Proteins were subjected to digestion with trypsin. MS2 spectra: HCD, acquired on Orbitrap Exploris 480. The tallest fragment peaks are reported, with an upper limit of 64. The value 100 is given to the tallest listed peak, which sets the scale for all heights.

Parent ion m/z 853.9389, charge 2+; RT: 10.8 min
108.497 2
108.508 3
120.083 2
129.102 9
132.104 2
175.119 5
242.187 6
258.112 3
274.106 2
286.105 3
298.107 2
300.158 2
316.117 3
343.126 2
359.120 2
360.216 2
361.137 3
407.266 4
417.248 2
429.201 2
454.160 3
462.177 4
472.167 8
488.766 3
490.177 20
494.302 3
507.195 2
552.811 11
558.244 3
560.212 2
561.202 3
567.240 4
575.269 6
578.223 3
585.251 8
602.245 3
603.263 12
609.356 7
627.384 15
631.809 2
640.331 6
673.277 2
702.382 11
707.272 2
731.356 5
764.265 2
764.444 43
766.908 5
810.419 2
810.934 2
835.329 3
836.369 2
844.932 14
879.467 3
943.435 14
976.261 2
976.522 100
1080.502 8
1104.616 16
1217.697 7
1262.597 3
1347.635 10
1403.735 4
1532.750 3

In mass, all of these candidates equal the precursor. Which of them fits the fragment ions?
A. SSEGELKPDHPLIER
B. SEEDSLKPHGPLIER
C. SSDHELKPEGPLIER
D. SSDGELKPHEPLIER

SSEGELKPDHPLIER, labeled A. b and y ion matches: 22 for A, 7 for B, 8 for C and 8 for D.

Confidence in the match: secure
Assignments: 175.119 -> y1, 242.187 -> internal-LK, 274.106 -> internal-SEG, 286.105 -> b3-H2O, 300.158 -> internal-GEL, 343.126 -> b4-H2O, 361.137 -> b4, 417.248 -> y3, 429.201 -> internal-EGEL, 472.167 -> b5-H2O, 488.766 -> y8 2+, 490.177 -> b5, 552.811 -> y9 2+, 575.269 -> a6, 585.251 -> b6-H2O, 603.263 -> b6, 609.356 -> y10 2+, 627.384 -> y5, 702.382 -> y12 2+, 731.356 -> b7, 764.444 -> y6, 766.908 -> y13 2+, 810.419 -> y14 2+, 844.932 -> prec-H2O 2+, 879.467 -> y7, 943.435 -> b9, 976.522 -> y8, 1080.502 -> b10, 1104.616 -> y9, 1217.697 -> y10, 1403.735 -> b13, 1532.750 -> b14